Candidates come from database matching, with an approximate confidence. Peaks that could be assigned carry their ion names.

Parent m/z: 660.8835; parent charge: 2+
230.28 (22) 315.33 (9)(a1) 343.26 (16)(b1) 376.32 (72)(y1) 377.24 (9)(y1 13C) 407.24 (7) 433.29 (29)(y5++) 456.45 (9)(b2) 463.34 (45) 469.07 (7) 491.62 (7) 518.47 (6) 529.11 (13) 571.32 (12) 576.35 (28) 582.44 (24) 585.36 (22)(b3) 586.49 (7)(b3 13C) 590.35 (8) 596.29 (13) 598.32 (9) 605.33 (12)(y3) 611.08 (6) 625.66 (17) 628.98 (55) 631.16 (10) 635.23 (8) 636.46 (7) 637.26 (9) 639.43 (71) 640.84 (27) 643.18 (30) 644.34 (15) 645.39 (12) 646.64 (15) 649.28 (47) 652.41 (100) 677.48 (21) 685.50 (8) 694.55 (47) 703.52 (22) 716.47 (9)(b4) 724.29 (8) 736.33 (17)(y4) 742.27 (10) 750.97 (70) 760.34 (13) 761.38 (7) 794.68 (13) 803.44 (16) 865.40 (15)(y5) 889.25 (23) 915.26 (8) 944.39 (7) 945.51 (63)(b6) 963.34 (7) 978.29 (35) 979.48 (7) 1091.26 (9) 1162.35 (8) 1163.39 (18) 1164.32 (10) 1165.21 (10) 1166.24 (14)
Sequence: [+229.1629]-ILEMNDK[+229.1629] [0.99]
Chemical formula: C52[13C]8H103N11[15N]2O17S
Precursor mass error: -0.0 ppm
Explained intensity: 22%
Bond coverage: 5 of 6
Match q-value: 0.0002
Protein: MORC family CW-type zinc finger protein 3 (MORC3, Q14149)
Protein positions: 731-737
Precursor neutral mass: 1319.752 Da
Order taken from the database: N5-D6

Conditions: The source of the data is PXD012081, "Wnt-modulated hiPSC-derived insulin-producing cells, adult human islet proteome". Derived from Homo sapiens. Recorded for this sample: run type: fraction series; material: hiPSC-derived pancreatic endocrine cells and adult pancreatic islets (mixed in TMT pool); extract: basic pH reversed-phase peptide fraction. Peptides were produced with trypsin as the protease. Which instrument and fragmentation? Orbitrap Fusion and CID. Low-resolution MS/MS; allow 0.5 m/z on fragment masses.